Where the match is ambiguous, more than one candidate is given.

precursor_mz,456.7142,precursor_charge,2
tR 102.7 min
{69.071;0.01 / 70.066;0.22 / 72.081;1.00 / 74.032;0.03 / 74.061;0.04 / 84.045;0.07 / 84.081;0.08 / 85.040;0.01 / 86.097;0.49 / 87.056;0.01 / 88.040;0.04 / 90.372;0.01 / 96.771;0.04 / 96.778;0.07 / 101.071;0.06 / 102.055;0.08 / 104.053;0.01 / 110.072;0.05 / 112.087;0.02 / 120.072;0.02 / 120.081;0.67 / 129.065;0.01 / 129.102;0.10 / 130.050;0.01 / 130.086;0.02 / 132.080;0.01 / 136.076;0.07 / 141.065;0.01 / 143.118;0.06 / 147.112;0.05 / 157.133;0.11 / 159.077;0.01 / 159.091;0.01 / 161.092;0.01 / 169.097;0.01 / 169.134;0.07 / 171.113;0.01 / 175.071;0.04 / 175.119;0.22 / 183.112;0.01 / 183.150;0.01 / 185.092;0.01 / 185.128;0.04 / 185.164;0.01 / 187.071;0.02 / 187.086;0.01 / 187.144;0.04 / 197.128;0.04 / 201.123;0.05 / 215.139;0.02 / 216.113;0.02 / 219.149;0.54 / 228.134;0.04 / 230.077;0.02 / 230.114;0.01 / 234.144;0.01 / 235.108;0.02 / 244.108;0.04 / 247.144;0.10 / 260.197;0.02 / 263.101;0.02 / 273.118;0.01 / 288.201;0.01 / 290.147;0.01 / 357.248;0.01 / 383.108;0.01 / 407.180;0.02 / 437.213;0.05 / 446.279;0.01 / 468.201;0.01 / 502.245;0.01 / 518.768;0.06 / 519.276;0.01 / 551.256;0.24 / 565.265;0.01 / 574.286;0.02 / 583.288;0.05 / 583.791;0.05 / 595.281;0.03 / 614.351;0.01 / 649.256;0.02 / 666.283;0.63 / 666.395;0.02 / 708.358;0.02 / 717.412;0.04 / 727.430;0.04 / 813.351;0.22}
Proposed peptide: VFDNFDR [0.99]
Elemental formula: C41H57N11O13; Matched intensity: 58%; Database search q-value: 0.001; Measured neutral mass: 911.414 Da; Specificity: one end was not made by the enzyme; Order not fixed by the main ion series: none
Fragment matches:
Imm-V 72.081
Imm-N 87.056
Imm-D 88.040
Imm-R-NH3 112.087
Imm-F 120.081
y1 175.119
a2 219.149
int. DN 230.077
int. FD-CO 235.108
b2 247.144
int. FD 263.101
y2-NH3 273.118
y2 290.147
y6 2+ 407.180
y3 437.213
y4 551.256
y5-NH3 649.256
y5 666.283
y6 813.351

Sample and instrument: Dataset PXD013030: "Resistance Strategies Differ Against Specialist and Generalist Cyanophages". Conditions of this sample: organism: Synechococcus; treatment: cyanophage infection. Cleavage enzyme: trypsin. Data were collected with HCD fragmentation on Q Exactive.